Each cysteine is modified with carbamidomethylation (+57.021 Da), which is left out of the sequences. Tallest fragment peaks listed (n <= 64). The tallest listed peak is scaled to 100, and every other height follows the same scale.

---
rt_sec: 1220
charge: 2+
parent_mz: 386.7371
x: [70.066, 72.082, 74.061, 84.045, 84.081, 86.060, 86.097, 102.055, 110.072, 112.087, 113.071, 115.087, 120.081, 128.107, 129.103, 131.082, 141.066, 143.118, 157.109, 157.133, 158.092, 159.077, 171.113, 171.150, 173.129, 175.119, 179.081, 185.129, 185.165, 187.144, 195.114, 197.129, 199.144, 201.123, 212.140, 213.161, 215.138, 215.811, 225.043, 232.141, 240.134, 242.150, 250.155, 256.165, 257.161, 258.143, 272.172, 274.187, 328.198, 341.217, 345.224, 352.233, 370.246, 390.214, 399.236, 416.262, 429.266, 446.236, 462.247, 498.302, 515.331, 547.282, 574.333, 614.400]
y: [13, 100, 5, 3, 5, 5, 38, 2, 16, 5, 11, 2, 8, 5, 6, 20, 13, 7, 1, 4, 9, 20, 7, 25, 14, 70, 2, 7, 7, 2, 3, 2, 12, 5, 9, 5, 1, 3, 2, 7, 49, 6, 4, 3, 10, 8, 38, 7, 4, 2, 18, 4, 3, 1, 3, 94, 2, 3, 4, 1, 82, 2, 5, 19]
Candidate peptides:
#1 GTVVAAVR (prob. 99%)
Modifications: none; Precursor mass error: -0.8 ppm; Intensity explained: 72%; Backbone bonds with an ion: 6 of 7; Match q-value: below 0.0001; Organism: Frankia alni; Order taken from the database: G1-T2
Annotation: 175.12: y1+ | 274.19: y2+ | 345.22: y3+ | 416.26: y4+ | 515.33: y5+ | 614.40: y6+ | 159.08: b2+ | 258.14: b3+ | 157.11: y1-H2O+ | 158.09: y1-NH3+ | 257.16: y2-NH3+ | 328.20: y3-NH3+ | 399.24: y4-NH3+ | 498.30: y5-NH3+ | 141.07: b2-H2O+ | 240.13: b3-H2O+ | 131.08: a2+ | 143.12: int(VA-CO) | 171.11: int(VA) | 171.15: int(VV-CO) | 173.13: int(TV-CO) | 199.14: int(VV) | 201.12: int(TV) | 242.15: int(VAA) | 341.22: int(VVAA) | 72.08: V immonium | 74.06: T immonium | 112.09: R-NH3 immonium

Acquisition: Origin (species): Frankia alni ACN14a. Recorded for this sample: strain: ACN14a. Digestion was done with trypsin. Data were collected on Q Exactive.